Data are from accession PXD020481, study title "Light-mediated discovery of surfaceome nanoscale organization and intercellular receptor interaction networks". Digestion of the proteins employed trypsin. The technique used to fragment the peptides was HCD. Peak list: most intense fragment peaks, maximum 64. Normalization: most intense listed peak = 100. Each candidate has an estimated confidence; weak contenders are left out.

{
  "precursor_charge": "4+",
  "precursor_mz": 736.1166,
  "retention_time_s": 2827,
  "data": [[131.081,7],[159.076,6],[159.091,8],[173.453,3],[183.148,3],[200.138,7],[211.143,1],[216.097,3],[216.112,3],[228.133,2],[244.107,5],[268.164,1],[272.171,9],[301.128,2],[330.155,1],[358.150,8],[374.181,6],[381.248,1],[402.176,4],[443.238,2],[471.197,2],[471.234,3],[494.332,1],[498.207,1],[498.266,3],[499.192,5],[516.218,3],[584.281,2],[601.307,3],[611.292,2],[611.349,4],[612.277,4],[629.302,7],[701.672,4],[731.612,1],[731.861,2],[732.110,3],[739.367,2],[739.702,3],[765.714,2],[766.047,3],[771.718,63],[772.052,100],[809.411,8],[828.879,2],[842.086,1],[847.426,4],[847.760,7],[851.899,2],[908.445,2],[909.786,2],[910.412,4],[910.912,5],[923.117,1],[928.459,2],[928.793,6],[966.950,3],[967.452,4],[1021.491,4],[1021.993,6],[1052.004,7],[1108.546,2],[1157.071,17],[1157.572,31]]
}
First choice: unassigned
Observed mass: 2940.437 Da